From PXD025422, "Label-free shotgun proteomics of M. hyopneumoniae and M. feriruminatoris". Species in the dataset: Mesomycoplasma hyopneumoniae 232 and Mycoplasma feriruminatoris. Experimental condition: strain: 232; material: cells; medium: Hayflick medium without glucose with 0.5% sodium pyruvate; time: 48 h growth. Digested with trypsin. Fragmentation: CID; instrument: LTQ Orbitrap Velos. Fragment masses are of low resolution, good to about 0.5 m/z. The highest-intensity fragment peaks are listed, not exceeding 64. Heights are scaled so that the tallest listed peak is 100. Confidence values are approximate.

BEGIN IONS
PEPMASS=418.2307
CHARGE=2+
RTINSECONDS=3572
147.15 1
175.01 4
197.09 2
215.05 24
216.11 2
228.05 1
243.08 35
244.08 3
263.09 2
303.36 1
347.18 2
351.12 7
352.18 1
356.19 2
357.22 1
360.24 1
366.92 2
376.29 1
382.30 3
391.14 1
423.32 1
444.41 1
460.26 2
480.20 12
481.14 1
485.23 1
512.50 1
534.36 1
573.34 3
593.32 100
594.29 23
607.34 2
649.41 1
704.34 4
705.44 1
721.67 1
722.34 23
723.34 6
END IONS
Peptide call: IEIEGFK 98%
Modified residues: none; Elemental formula: C39H62N8O12; Theoretical neutral mass: 834.4487 Da; Precursor mass error: -2.2 ppm; Matched intensity: 84%; Bonds covered: 4 of 6; From protein: Chromosome partition protein Smc (p115, Q5ZZM9); Protein positions: 6-12; Order not shown by the fragments: G5-K7
Peak assignments: [(215.05, "a2"), (243.08, "b2"), (351.12, "y3"), (352.18, "y3 isotope"), (480.20, "y4"), (481.14, "y4 isotope"), (593.32, "y5"), (594.29, "y5 isotope"), (704.34, "y6-H2O"), (705.44, "y6-H2O isotope"), (722.34, "y6"), (723.34, "y6 isotope")]